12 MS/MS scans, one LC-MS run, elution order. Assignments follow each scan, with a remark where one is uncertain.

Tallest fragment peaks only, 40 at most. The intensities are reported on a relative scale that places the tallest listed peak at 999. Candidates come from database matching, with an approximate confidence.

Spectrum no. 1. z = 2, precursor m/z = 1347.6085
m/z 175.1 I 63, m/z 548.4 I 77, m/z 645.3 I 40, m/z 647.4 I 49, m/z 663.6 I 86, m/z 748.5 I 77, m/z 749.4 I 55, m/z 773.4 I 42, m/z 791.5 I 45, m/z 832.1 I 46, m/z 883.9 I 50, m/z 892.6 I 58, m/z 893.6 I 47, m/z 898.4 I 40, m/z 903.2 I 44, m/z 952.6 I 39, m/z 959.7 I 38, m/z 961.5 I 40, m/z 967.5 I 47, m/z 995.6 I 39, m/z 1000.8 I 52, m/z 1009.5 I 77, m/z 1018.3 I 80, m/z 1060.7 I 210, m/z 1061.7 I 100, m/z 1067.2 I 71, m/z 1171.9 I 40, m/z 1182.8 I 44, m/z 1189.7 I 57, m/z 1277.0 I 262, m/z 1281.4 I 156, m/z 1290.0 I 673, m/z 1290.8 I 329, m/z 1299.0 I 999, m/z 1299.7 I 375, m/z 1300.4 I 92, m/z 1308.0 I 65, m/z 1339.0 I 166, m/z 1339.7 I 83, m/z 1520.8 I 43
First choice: MTSLETKTS[+79.9663]DTETEPSKTVSTANR (prob. 0.80); alternatively MTSLETKT[+79.9663]SDTETEPSKTVSTANR (prob. 0.10)
Same sequence; the site is what is uncertain.
Explained peaks (best match): 175.1 [y1], 548.4 [y5], 645.3 [b6-H2O], 647.4 [y6], 663.6 [b6], 748.5 [y7], 773.4 [b7-H2O], 791.5 [b7], 892.6 [b8], 952.6 [y17++], 961.5 [b9-H3PO4], 1018.3 [y19-H3PO4++], 1060.7 [y10], 1061.7 [y10 isotope], 1067.2 [y19++], 1182.8 [y22-H3PO4++], 1189.7 [y11], 1290.8 [y12], 1299.0 [p-H3PO4++], 1339.0 [p-H2O++], 1520.8 [y14]

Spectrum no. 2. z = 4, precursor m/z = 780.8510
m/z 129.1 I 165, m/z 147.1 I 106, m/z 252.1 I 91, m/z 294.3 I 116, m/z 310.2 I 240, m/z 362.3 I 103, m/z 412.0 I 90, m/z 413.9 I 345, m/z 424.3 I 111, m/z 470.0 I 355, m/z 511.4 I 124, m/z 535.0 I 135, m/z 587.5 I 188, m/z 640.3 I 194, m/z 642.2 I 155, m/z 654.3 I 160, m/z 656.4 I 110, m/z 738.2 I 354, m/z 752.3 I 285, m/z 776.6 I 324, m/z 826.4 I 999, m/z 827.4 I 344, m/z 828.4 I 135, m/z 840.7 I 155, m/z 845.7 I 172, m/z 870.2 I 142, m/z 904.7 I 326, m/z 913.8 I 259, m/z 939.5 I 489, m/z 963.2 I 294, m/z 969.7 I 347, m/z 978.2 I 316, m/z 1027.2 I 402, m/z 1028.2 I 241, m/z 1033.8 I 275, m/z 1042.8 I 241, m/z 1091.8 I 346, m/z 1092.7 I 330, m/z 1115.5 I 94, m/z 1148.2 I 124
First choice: TAHNSEADLEESFNEHELEPSS[+79.9663]PKSKK (prob. 0.90); alternatively TAHNSEADLEESFNEHELEPS[+79.9663]SPKSKK (prob. 0.10)
Same sequence; the site is what is uncertain.
Backbone bonds with an ion: 10 of 26
Stretches of unproven order: T1-H3, A7-D8, E11-S22, P23-K24, S25-K26
Explained peaks (best match): 129.1 [y1-H2O], 147.1 [y1], 294.3 [y5++], 310.2 [b3], 362.3 [y3], 413.9 [b8++], 424.3 [b4], 470.0 [y8++ or b9++], 511.4 [b5], 535.0 [b10++], 587.5 [y5], 640.3 [b6], 656.4 [y6-H3PO4], 776.6 [p-H2O++++], 826.4 [b8], 827.4 [b8 isotope], 840.7 [y8-H3PO4], 845.7 [y14++ or b22+++], 870.2 [y15-H3PO4++], 913.8 [y16-H3PO4++], 939.5 [b9], 978.2 [y17-H3PO4++], 1027.2 [y17++], 1042.8 [y18-H3PO4++], 1091.8 [y18++], 1148.2 [y19++]

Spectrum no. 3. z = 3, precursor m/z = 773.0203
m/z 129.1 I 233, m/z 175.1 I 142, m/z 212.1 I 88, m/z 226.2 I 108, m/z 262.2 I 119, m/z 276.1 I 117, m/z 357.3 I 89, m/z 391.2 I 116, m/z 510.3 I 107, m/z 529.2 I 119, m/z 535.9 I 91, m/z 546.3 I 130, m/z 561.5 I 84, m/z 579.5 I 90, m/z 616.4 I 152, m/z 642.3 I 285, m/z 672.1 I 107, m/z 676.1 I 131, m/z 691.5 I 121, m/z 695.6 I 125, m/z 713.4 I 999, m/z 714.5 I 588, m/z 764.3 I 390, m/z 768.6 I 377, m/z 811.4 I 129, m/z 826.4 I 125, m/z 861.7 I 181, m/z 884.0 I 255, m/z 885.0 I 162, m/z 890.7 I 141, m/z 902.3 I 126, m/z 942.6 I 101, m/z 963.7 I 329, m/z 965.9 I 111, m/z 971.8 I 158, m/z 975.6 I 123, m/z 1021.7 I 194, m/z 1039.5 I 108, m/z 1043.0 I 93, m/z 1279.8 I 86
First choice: M[+15.9949]KDFGSEPQMADHLPPQESR at M+1 (prob. 0.95)
Backbone bonds with an ion: 8 of 19
Stretches of unproven order: M1-K2, D3-G5, S6-E7, P8-H13, P16-E18
Explained peaks: 175.1 [y1], 262.2 [y2], 276.1 [b2], 357.3 [y6++], 391.2 [y3 or b3], 616.4 [y5], 713.4 [y6], 714.5 [y6 isotope], 811.4 [b7], 826.4 [y7], 861.7 [y15++], 963.7 [y17++ or b17++]

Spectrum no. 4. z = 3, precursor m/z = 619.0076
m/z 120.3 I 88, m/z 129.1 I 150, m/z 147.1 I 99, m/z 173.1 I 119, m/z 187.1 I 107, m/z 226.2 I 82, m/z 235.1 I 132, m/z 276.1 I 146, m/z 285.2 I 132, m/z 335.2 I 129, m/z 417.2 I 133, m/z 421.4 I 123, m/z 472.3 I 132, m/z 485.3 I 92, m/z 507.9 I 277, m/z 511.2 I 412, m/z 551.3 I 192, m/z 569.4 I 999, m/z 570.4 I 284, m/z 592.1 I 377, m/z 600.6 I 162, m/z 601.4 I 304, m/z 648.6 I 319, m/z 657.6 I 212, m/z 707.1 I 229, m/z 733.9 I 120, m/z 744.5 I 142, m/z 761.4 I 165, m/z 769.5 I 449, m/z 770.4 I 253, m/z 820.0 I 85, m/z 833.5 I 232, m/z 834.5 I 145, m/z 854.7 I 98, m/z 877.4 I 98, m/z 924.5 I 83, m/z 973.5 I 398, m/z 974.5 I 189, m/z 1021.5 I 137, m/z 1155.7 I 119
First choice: FGALKGAVDGGLSIPHSTK (prob. 0.99)
Backbone bonds with an ion: 10 of 18
Stretches of unproven order: G2-A3, K5-V8, D9-G11, S13-I14, S17-T18
Explained peaks: 129.1 [y1-H2O], 147.1 [y1], 187.1 [b2-H2O], 276.1 [b3], 285.2 [y5++], 335.2 [y3], 421.4 [b9-H2O++], 472.3 [y4], 507.9 [b16+++], 551.3 [y5-H2O or y17+++], 569.4 [y5], 570.4 [y5 isotope], 733.9 [y15++], 744.5 [b8], 769.5 [y7], 770.4 [y7 isotope], 854.7 [y18++], 973.5 [b11], 974.5 [b11 isotope]

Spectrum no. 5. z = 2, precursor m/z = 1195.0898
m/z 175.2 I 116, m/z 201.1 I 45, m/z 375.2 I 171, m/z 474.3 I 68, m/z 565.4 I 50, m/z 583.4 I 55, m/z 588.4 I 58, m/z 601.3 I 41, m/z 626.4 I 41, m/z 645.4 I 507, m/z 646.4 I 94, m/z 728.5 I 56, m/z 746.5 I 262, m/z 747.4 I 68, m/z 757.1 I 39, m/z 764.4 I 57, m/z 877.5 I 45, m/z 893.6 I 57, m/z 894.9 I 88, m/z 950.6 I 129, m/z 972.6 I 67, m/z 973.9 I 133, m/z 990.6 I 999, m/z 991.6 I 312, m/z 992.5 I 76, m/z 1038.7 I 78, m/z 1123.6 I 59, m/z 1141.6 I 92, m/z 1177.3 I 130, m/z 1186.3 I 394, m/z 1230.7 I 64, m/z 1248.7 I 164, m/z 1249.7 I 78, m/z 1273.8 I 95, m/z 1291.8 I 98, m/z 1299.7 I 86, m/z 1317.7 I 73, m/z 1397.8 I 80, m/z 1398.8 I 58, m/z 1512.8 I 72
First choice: EAIEGTYIDKKC[+47.9847]PFTGNVSIR (prob. 0.90)
Backbone bonds with an ion: 16 of 20
Stretches of unproven order: E1-A2, G5-T6, S19-I20
Explained peaks: 175.2 [y1], 201.1 [b2], 375.2 [y3], 474.3 [y4], 583.4 [b6-H2O], 588.4 [y5], 601.3 [b6], 626.4 [y11-H2O++], 645.4 [y6], 646.4 [y6 isotope], 728.5 [y7-H2O], 746.5 [y7], 757.1 [y13++], 764.4 [b7], 877.5 [b8], 893.6 [y8], 894.9 [y15++], 972.6 [y9-H2O], 973.9 [y17++], 990.6 [y9], 991.6 [y9 isotope], 992.5 [b9], 1038.7 [y18++], 1123.6 [y10-H2O], 1141.6 [y10], 1186.3 [p-H2O++], 1230.7 [b11-H2O], 1248.7 [b11], 1249.7 [b11 isotope], 1397.8 [y12], 1398.8 [y12 isotope], 1512.8 [y13]

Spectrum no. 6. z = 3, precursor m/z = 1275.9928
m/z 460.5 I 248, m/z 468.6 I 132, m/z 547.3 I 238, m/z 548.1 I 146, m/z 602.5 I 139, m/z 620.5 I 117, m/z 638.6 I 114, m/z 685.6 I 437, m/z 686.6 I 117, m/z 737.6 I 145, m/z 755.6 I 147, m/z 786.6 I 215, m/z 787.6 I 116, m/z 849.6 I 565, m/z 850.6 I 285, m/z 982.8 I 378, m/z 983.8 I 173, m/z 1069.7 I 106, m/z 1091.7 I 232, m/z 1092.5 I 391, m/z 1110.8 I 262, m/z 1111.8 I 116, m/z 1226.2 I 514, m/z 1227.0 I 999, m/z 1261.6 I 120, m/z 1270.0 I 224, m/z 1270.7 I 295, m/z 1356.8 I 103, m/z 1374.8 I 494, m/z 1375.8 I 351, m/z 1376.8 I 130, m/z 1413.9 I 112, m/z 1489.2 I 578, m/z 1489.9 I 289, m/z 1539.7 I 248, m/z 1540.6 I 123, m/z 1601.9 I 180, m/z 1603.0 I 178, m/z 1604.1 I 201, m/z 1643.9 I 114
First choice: TNMSSVKTPETVVPTAPELQISTSTDQPVTPKPTSR at M+1 (prob. 0.90)
Backbone bonds with an ion: 13 of 35
Stretches of unproven order: T1-V6, P9-V12, P14-A16, P17-I21, S22-T23, S24-D26, P28-V29, P31-K32, P33-R36
Explained peaks: 460.5 [y4], 602.5 [b6-H2O], 620.5 [b6], 638.6 [b12++], 685.6 [y6], 686.6 [y6 isotope], 786.6 [y7], 787.6 [y7 isotope], 849.6 [b8], 850.6 [b8 isotope], 982.8 [y9], 983.8 [y9 isotope], 1069.7 [y30+++], 1091.7 [y20++], 1110.8 [y10], 1111.8 [y10 isotope], 1226.2 [y23++], 1270.0 [p-H2O+++], 1356.8 [b13-H2O], 1374.8 [b13], 1413.9 [y13], 1489.2 [y28++], 1539.7 [y29++], 1601.9 [y15], 1603.0 [y15 isotope], 1643.9 [b16]

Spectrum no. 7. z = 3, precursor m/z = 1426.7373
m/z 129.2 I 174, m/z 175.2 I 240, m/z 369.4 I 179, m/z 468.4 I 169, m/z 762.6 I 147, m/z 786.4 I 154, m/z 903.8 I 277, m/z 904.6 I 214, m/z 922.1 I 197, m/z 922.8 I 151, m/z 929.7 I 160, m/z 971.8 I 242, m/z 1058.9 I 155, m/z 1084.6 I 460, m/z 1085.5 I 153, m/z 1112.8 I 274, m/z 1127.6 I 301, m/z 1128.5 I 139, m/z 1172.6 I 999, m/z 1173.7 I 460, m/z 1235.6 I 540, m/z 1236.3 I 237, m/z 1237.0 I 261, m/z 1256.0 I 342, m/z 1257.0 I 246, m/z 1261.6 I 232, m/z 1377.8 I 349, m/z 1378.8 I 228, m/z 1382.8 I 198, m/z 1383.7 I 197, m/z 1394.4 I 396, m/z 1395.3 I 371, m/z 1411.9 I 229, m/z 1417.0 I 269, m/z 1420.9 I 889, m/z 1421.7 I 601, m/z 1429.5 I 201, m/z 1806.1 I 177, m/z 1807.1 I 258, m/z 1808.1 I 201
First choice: AIIAVLSTEEQSAGLQQPSGIGQRPRPMSSEELPLASSWR at M+1 (prob. 0.50); alternatively something unlisted (prob. 0.50)
Explained peaks: 175.2 [y1], 369.4 [b4], 468.4 [b5], 922.1 [y16++], 929.7 [y8], 1084.6 [y30+++], 1127.6 [y31+++]

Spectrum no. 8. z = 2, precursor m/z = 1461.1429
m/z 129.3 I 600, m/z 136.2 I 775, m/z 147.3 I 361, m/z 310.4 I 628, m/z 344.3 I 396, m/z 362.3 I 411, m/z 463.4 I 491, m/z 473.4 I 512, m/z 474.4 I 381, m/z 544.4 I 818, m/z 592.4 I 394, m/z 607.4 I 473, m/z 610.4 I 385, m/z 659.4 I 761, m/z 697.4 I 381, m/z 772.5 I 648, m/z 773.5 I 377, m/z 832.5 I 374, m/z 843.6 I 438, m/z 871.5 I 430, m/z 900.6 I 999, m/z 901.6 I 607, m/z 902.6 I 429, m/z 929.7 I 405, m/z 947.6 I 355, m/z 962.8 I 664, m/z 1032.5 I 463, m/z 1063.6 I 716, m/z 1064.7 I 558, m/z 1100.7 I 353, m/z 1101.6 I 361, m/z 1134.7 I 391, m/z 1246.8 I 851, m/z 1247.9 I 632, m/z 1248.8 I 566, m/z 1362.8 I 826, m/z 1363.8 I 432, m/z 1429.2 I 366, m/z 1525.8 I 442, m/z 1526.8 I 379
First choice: TPYTM[+15.9949]SYGDSLYYNNAYGALDAYYK at M+1 (prob. 0.98)
Backbone bonds with an ion: 17 of 24
Stretches of unproven order: T1-Y3, Y7-D9, S10-Y12
Explained peaks: 129.3 [y1-H2O], 136.2 [imm(Y)], 147.3 [y1], 310.4 [y2], 344.3 [b3-H2O], 362.3 [b3], 463.4 [b4], 473.4 [y3], 544.4 [y4], 592.4 [b5-H2O], 610.4 [b5], 659.4 [y5], 697.4 [b6], 772.5 [y6], 773.5 [y6 isotope], 843.6 [y7], 900.6 [y8], 901.6 [y8 isotope], 1032.5 [b9], 1063.6 [y9], 1064.7 [y9 isotope], 1101.6 [b10-H2O], 1134.7 [y10], 1362.8 [y12], 1363.8 [y12 isotope], 1525.8 [y13], 1526.8 [y13 isotope]

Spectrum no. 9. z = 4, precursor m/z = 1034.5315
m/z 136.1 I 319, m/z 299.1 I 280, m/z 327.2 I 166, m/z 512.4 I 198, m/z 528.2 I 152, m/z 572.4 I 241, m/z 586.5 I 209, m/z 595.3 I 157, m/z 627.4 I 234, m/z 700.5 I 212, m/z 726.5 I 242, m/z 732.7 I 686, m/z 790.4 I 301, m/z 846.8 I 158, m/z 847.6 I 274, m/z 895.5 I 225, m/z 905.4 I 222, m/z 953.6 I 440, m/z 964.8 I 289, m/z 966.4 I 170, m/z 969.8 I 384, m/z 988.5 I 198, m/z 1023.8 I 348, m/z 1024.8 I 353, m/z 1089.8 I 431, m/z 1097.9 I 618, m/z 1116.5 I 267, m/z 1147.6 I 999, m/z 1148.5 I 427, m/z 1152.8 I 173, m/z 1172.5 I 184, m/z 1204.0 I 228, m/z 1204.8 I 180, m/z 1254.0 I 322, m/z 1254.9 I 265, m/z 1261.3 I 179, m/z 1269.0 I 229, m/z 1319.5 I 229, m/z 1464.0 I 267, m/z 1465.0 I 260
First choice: YYPTAEEVYGPEVETIVQEEDTQ[+0.9840]PLTEPIIKPVKTK (prob. 0.70); alternatively YYPTAEEVYGPEVETIVQEEDTQPLTEPIIKPVKTK at M+1 (prob. 0.15); alternatively YYPTAEEVYGPEVETIVQ[+0.9840]EEDTQPLTEPIIKPVKTK (prob. 0.10)
Explained peaks (best match): 136.1 [imm(Y)], 299.1 [a2], 327.2 [b2], 512.4 [y9++], 572.4 [y5], 700.5 [y6], 732.7 [y19+++ or y13++], 847.6 [y15++], 905.4 [y16++], 953.6 [b8], 969.8 [y17++], 988.5 [y26+++], 1023.8 [y9], 1097.9 [y19++], 1116.5 [b9], 1147.6 [y20++], 1152.8 [y10], 1254.0 [y11], 1319.5 [y23++], 1464.0 [y13], 1465.0 [y13 isotope]

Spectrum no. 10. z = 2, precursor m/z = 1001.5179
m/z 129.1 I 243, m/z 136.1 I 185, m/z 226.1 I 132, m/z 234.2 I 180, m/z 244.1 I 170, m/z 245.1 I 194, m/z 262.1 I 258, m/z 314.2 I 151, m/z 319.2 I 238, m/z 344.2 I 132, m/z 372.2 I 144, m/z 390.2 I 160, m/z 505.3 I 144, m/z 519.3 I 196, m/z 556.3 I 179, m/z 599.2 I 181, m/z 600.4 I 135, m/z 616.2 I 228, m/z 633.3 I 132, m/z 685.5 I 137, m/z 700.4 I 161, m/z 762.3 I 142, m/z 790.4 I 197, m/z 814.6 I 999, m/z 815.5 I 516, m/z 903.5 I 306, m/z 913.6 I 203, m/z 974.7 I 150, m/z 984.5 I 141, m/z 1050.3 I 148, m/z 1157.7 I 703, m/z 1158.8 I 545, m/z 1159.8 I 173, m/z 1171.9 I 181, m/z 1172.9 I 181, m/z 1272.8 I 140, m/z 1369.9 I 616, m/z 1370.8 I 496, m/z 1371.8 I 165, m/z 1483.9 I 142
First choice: LVTC[+31.9898]LAGDLLQVQPEQSR (prob. 0.35); alternatively something unlisted (prob. 0.65)
Explained peaks: 244.1 [y2-H2O], 245.1 [y2-NH3], 262.1 [y2], 314.2 [b3], 372.2 [y3-H2O], 390.2 [y3], 519.3 [y4], 599.2 [y5-NH3 or y10++], 616.2 [y5], 633.3 [b6], 685.5 [y12++], 1369.9 [y12], 1370.8 [y12 isotope], 1483.9 [b14]

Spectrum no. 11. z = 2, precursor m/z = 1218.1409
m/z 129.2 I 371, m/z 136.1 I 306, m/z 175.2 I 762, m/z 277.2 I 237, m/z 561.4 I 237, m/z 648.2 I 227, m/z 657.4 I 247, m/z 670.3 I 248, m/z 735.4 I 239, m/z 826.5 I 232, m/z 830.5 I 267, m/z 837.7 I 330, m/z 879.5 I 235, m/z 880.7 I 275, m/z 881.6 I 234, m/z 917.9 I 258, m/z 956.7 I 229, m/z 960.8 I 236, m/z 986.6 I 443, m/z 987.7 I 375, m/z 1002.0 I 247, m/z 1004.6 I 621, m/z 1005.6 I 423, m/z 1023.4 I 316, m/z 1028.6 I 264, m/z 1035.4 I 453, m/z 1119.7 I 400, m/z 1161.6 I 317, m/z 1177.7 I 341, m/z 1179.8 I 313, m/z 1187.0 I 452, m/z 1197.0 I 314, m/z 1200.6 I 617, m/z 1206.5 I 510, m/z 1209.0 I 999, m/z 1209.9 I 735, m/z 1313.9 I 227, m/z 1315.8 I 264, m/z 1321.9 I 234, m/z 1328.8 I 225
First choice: LYIGNLSPAVTADDLRQLFGDR at M+1 (prob. 0.99)
Backbone bonds with an ion: 11 of 21
Stretches of unproven order: G4-N5, L6-S7, P8-V10, T11-A12, L15-R16, Q17-D21
Explained peaks: 136.1 [imm(Y)], 175.2 [y1], 277.2 [b2], 561.4 [b5], 657.4 [b6-NH3], 735.4 [y6], 830.5 [a8], 837.7 [y15++], 986.6 [y8-H2O], 1004.6 [y8], 1005.6 [y8 isotope], 1023.4 [y19++], 1028.6 [b10], 1119.7 [y9], 1161.6 [y21++], 1200.6 [b12], 1209.0 [p-H2O++], 1315.8 [b13]

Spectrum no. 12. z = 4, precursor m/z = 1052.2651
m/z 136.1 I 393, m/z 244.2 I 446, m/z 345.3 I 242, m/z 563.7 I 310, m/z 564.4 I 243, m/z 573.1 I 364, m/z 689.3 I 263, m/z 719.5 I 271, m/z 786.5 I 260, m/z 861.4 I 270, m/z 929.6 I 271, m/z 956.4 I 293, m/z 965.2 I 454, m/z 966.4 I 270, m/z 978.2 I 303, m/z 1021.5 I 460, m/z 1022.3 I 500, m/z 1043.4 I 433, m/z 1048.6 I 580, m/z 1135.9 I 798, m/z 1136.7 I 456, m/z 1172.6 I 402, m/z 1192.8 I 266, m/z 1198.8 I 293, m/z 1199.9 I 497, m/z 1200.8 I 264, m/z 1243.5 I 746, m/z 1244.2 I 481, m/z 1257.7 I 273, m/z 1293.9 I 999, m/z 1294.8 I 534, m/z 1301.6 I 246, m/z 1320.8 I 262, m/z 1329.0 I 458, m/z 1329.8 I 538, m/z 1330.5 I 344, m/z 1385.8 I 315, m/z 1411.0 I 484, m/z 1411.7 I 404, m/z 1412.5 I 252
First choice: YYHGPTPIQSLQYATSQDIINSFQSIRQEMEAYTPK at M+1 (prob. 0.85); alternatively something unlisted (prob. 0.15)
Backbone bonds with an ion: 11 of 35
Stretches of unproven order: Y1-I8, Q9-S10, A14-T15, D18-I20, N21-Y33, P35-K36
Explained peaks: 136.1 [imm(Y)], 244.2 [y2], 345.3 [y3], 573.1 [b10++], 719.5 [b6 or y18+++], 861.4 [b15++], 929.6 [b8], 965.2 [y16++], 1021.5 [y26+++ or y17++], 1135.9 [y19++], 1199.9 [y20++], 1243.5 [y21++], 1257.7 [b11], 1293.9 [y22++ or y34+++], 1329.0 [y23++], 1385.8 [b12], 1411.0 [y24++], 1411.7 [b25-H2O++]

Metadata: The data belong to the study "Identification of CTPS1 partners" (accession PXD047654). Sample origin: Homo sapiens. The sample: strain: HEK293T; material: cells; extract: GFP-Trap immunoprecipitate, on-bead tryptic digest. Digestion enzyme: trypsin. Note that the data were acquired on Orbitrap Fusion with HCD fragmentation. The fragment scans are low resolution (about ±0.5 m/z).